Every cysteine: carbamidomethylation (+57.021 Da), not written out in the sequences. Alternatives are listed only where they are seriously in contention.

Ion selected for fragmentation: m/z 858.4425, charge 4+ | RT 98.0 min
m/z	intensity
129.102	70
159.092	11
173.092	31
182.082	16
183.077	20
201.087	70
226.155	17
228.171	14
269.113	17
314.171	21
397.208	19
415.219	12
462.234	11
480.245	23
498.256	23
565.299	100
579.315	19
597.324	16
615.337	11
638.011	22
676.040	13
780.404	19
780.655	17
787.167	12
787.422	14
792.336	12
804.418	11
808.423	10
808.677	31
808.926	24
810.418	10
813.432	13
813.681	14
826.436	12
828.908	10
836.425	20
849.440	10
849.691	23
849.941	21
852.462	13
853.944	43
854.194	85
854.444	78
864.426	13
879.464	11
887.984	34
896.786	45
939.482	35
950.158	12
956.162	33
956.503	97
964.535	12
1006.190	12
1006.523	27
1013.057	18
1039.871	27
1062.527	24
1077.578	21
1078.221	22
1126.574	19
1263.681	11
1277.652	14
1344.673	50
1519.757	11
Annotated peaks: 565.30 y5, 956.50 b24+++ M+1, 854.19 prec-NH3++++, 854.44 prec-NH3++++ M+1, 201.09 b2, 1344.67 y22++, 896.79 y22+++, 853.94 prec-H2O++++, 939.48 y23+++, 887.98 y15++, 956.16 b24+++, 173.09 a2, 808.68 y27++++ M+1, 1039.87 y26+++, 1006.52 y25+++ M+1, 808.93 y27++++ M+2, 498.26 b5-H2O, 638.01 y16+++, 1077.58 y18++, 314.17 b3, 836.43 y7, 183.08 b2-H2O, 397.21 b4-H2O, 1013.06 y17++, 226.16 internal KP, 269.11 y2, 597.32 b6-H2O, 182.08 y1, 228.17 internal VK, 852.46 y14++, 864.43 b15++, 1006.19 y25+++, 415.22 b4, 879.46 y15-NH3++, 615.34 b6, 159.09 imm(W), 1263.68 y10, 1519.76 b13, 808.42 y27++++, 828.91 b14++
Leading candidate: EALTTVKPYCNEIHAQAQLWLKRDPKASY - very strong
PTMs: only the fixed ones
Formula: C154H240N42O45S
Monoisotopic mass: 3429.7503 Da
Mass error: -2.8 ppm
Explained intensity: 74%
Bond coverage: 15 of 28
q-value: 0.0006
Neutral mass: 3429.741 Da
Termini: one end was not made by the enzyme

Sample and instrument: Enzyme: Asp-N. MS2 spectra: HCD, acquired on Orbitrap Exploris 480.